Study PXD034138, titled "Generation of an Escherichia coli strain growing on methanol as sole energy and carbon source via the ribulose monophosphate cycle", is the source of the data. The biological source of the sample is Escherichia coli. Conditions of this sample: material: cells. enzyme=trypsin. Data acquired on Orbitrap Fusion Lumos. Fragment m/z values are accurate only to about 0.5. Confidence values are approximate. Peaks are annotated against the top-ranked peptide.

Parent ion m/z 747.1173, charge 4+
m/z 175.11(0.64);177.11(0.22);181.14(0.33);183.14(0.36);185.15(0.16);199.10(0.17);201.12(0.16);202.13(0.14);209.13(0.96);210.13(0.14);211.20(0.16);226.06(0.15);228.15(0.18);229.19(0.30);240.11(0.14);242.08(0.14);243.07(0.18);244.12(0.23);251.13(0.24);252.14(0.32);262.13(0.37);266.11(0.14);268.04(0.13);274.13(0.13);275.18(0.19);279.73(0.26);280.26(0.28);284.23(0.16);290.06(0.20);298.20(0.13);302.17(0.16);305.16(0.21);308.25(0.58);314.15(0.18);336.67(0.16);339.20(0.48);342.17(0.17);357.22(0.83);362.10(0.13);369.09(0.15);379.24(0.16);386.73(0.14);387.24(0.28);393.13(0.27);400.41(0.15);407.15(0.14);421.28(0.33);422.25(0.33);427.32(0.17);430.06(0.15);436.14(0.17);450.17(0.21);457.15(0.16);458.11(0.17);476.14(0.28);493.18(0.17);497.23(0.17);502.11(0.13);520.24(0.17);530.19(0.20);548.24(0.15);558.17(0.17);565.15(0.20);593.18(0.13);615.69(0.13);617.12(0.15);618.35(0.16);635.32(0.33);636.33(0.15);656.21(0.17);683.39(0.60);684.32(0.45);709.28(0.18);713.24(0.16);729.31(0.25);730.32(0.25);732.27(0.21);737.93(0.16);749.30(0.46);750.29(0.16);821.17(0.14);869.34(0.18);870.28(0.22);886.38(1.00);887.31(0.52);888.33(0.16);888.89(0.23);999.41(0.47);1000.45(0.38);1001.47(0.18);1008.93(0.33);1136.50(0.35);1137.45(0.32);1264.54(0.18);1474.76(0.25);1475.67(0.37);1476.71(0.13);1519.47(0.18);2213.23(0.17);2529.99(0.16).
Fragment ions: y1 +R 175.11, y3 +AF 393.13, y4 +G 450.17, y6 +GQ 635.32, y7 +N 749.30, y8 +H 886.38, y9 +I 999.41, y10 +H 1136.50, y11 +Q 1264.54, y13 +PL 1474.76, y13^2+ 737.93, b2 +HA 209.13, b3 +V 308.25, b4 +I 421.28, b4^2+ 211.20, b5 +H 558.17, b5^2+ 279.73, b6^2+ +N 336.67, b10^2+ 530.19, b25^3+ 888.89, y2-NH3 305.16, y6-NH3 618.35, y7-NH3 732.27, a2 181.14, b3-H2O or y5^2+ 290.06, y8-NH3 or b8-H2O 869.34, y15^2+ or b8-NH3 870.28, y6 13C 636.33, y7 13C 750.29, y8 13C 887.31, y9 13C 1000.45
Match: HAVIHNQSN(deam)GSTYTPLQHIHNGQGAFR (probable); or HAVIHNQ(deam)SNGSTYTPLQHIHNGQGAFR (unlikely)
These differ only in where the modification sits.
Calculated mass: 2984.4390 Da
Mass error: +0.4 ppm
Matched intensity: 41%
Source protein: 2-oxoglutarate dehydrogenase E1 component (sucA, P0AFG5)
Residues: 627-653
Taxon: Escherichia coli
Observed mass: 2984.440 Da